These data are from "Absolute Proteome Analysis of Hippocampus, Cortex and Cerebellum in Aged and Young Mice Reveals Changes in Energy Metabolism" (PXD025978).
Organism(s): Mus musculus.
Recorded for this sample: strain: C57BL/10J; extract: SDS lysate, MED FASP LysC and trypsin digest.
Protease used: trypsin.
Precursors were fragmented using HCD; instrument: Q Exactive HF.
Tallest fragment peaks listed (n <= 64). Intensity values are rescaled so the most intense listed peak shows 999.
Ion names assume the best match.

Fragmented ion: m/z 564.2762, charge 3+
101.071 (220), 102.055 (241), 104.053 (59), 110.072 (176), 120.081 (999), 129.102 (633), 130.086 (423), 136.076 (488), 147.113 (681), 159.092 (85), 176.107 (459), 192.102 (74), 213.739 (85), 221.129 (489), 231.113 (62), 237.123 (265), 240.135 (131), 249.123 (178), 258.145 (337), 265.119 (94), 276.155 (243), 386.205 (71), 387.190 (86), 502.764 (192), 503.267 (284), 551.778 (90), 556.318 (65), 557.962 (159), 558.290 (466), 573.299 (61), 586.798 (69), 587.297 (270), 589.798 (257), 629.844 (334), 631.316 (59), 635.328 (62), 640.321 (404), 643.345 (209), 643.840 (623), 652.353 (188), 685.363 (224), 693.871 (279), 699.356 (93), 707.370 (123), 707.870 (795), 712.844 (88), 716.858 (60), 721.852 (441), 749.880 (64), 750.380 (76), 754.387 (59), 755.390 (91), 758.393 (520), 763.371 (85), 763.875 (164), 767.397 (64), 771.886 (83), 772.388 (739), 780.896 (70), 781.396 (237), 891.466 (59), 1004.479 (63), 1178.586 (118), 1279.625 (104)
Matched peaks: y1 147.11, y2 276.16, y7 891.47, y10 1178.59, y10²⁺ 589.80, y11 1279.63, y11²⁺ 640.32, y12²⁺ 721.85, y13²⁺ 772.39, b2 249.12, y1-H2O 129.10, y1-NH3 130.09, y2-H2O 258.15, y3-H2O 386.21, y3-NH3 387.19, y5-NH3 587.30, y11-H2O²⁺ 631.32, y12-H2O²⁺ 712.84, y13-H2O²⁺ 763.37, b2-H2O 231.11, a2 221.13, internal-TY-CO 237.12, internal-TY 265.12, imm Q 101.07, imm E 102.06, imm M 104.05, imm F 120.08, imm Y 136.08
First choice: FTYTGTEMRTVQEK - high
PTMs: none; Chemical formula: C73H115N19O25S; Calculated mass: 1689.8032 Da; Precursor error: +2.1 ppm; Explained intensity: 54%; Cleavages seen: 7 of 13; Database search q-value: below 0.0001; Measured neutral mass: 1689.807 Da